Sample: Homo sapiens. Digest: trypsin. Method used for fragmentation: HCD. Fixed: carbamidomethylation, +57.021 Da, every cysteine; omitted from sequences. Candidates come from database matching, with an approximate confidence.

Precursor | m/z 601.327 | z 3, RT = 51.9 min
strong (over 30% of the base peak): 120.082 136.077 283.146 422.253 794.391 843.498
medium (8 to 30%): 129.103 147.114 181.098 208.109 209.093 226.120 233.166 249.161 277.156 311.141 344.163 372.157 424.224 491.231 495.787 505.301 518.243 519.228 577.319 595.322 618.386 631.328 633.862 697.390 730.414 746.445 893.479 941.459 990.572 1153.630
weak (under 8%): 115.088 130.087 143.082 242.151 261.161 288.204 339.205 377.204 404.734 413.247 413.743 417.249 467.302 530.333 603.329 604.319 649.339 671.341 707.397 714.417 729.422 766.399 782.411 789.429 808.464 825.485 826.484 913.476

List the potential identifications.
* QPYFIYFPQIKTEK (confidence 0.99)

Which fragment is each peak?
120.082 -> immonium F, 129.103 -> y1-H2O, 130.087 -> y1-NH3, 136.077 -> immonium Y, 147.114 -> y1, 208.109 -> b2-H2O, 209.093 -> b2-NH3, 226.120 -> b2, 233.166 -> internal-FI-CO, 242.151 -> internal-QI, 249.161 -> internal-IY-CO, 261.161 -> internal-FI, 277.156 -> internal-IY, 283.146 -> internal-YF-CO, 311.141 -> internal-YF, 339.205 -> internal-PQI, 372.157 -> b3-NH3, 377.204 -> y3, 413.247 -> y7-H2O^2, 413.743 -> y7-NH3^2, 422.253 -> y7^2, 424.224 -> internal-YFI, 467.302 -> internal-PQIK, 495.787 -> y8^2, 505.301 -> y4, 518.243 -> b4-H2O, 519.228 -> b4-NH3, 577.319 -> y9^2, 595.322 -> precursor-H2O^3, 618.386 -> y5, 631.328 -> b5-H2O, 633.862 -> y10^2, 649.339 -> b5, 697.390 -> internal-PQIKTE, 707.397 -> y11^2, 729.422 -> y6-NH3, 746.445 -> y6, 794.391 -> b6-H2O, 825.485 -> y7-H2O, 843.498 -> y7, 941.459 -> b7-H2O, 990.572 -> y8, 1153.630 -> y9

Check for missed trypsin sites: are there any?
Missed after K11; count 1.